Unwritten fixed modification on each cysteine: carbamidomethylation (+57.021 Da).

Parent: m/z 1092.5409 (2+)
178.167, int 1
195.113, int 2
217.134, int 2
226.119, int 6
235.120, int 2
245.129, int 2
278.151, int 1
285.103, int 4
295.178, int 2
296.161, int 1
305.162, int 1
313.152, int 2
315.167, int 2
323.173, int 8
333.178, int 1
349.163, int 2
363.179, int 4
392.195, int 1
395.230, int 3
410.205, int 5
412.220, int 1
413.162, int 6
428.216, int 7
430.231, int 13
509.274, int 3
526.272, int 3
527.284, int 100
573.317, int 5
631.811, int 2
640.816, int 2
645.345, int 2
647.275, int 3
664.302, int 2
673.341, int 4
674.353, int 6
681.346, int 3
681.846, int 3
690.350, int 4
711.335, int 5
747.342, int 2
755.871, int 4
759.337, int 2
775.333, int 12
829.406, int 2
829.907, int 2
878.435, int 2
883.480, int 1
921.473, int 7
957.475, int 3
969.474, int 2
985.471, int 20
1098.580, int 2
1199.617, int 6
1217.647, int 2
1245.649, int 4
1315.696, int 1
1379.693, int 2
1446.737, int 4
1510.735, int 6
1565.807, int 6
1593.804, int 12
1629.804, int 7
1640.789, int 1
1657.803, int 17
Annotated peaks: 333.178: y3 | 430.231: y4 | 527.284: y5 | 674.353: y6 | 1199.617: y11 | 285.103: b2 | 413.162: b3 | 647.275: b5 | 775.333: b6 | 985.471: b8 | 640.816: b11 2+ | 1379.693: b12 | 690.350: b12 2+ | 1510.735: b13 | 755.871: b13 2+ | 1657.803: b14 | 829.406: b14 2+ | 315.167: y3-H2O | 412.220: y4-H2O | 509.274: y5-H2O | 349.163: b3-CH4SO | 711.335: b6-CH4SO | 921.473: b8-CH4SO | 631.811: b11-H2O 2+ | 1315.696: b12-CH4SO | 681.346: b12-H2O 2+ | 1446.737: b13-CH4SO | 1593.804: b14-CH4SO | 1640.789: b14-NH3 | 747.342: a6 | 957.475: a8 | 1629.804: a14 | 195.113: int. PP | 217.134: int. FP-CO | 226.119: int. QP | 235.120: int. PH | 245.129: int. FP | 278.151: int. PPT-H2O | 296.161: int. PPT | 313.152: int. PQS | 323.173: int. PPQ | 363.179: int. HQP | 395.230: int. PPTV | 410.205: int. PPQS | 526.272: int. PPTVM | 573.317: int. PHQPL | 673.341: int. PPTVMF | 681.846: b12-H2O 2+ M+1 | 829.907: b14 2+ M+1
Likeliest peptide: M[Oxidation]HQPHQPLPPTVMFPPQSV
Confidence: 0.98
Modified residues: oxidation on M1
Chemical formula: C99H150N26O26S2
Calculated monoisotopic mass: 2183.0656 Da
Share of listed intensity explained: 90%
Cleavages seen: 11 of 18
Protein: Beta-casein (CSN2, P02666)
Residues: 159-177
Taxon: Bos taurus
Precursor neutral mass: 2183.067 Da

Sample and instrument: Sample organism: Faecalibacterium duncaniae. Conditions of this sample: strain: A2-165; medium: BHIS-GAC (brain heart infusion, yeast extract, glucose, acetate, cysteine); material: culture supernatant; extract: Oasis HLB solid-phase extraction, 10 kDa filtrate (peptides); time: 25 h (late stationary phase). There was no protease digestion in this experiment. Recorded with HCD fragmentation (instrument: Orbitrap Fusion Lumos).